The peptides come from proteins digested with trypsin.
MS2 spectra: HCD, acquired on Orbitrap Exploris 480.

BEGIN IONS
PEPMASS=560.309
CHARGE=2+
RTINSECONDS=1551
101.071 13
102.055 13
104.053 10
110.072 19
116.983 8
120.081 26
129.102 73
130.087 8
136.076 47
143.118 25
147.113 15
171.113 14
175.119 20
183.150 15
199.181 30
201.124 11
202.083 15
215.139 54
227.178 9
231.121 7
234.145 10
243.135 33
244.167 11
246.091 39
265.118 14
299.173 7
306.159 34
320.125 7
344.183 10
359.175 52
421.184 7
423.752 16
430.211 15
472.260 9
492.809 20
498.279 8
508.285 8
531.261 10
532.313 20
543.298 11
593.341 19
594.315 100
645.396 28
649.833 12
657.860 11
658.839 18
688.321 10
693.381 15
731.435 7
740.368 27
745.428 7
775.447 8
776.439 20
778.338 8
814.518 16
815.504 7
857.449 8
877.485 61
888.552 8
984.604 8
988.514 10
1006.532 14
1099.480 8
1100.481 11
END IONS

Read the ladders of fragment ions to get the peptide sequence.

The 2+ precursor at m/z 560.309 corresponds to a neutral mass of 1118.603 Da.

y series, C-terminal residue first, counted from water plus a proton (19.018):
y1 147.113: +128.095 = K
y2 234.145: +87.032 = S
y? 532.313: +298.168 = a stretch of undetermined residues
y? 645.396: +113.083 = L/I
y? 776.439: +131.043 = M
y? 877.485: +101.046 = T
y? 1006.532: +129.047 = E
Taking the last y ion from MH+ leaves 113.08 = L/I

In the b series, reading runs from the N-terminus and begins at a proton (1.007):
b2 243.135: +242.128 = a mass that would fit E + L/I, or K + N
b3 344.183: +101.048 = T

These steps get as far as LETML<gap 298.168>SK, leaving the gaps open. Any L could be I.

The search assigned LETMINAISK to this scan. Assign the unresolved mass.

298.168: NAI, 298.164 by calculation
Total: 1118.601 Da calculated, 1118.603 Da from the precursor.

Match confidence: firm, 99%
Assigned peaks: 129.102 y1-H2O; 877.485 y8; 215.139 a2; 359.175 int MIN; 243.135 b2; 645.396 y6; 532.313 y5; 776.439 y7; 430.211 int MINA; 147.113 y1; 1006.532 y9; 102.055 immonium E; 234.145 y2; 104.053 immonium M; 344.183 b3; 988.514 y9-H2O; 130.087 y1-NH3; 299.173 int INA